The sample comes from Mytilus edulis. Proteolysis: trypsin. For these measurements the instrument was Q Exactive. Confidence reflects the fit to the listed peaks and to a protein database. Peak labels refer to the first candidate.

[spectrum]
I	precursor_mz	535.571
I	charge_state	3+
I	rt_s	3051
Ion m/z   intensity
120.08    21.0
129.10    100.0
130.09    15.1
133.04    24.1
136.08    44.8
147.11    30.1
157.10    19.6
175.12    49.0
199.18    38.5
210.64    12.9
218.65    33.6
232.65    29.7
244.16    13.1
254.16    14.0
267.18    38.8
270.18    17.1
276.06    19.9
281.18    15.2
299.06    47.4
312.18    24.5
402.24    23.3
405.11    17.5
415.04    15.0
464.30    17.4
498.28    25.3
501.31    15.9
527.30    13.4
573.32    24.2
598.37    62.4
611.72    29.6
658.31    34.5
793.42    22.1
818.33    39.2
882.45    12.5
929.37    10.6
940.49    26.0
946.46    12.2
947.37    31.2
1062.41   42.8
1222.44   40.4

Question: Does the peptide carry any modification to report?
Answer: Reportable modification: yes; carbamidomethylation on C5, carbamidomethylation on C8 and carbamidomethylation on C9.

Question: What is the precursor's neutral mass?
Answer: Evaluating 3 × (m/z − 1.00728) gives 1603.691 Da.

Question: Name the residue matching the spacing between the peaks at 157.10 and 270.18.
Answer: Observed difference: 113.08. Matching residue: leucine or isoleucine (L/I). Residue mass: 113.08.

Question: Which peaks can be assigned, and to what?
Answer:
175.12 → y1+ +R
312.18 → y2+ +H
498.28 → y4+ +SV
658.31 → y5+ +C[Carbamidomethyl]
818.33 → y6+ +C[Carbamidomethyl]
947.37 → y7+ +E
1062.41 → y8+ +D
1222.44 → y9+ +C[Carbamidomethyl]
611.72 → y9++
157.10 → b2+ +GV
270.18 → b3+ +L
129.10 → a2+
276.06 → internal C[Carbamidomethyl]D
405.11 → internal C[Carbamidomethyl]DE
133.04 → immonium C(cam)

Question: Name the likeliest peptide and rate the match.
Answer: GVLIC[Carbamidomethyl]DEC[Carbamidomethyl]C[Carbamidomethyl]SVHR (confidence 99%)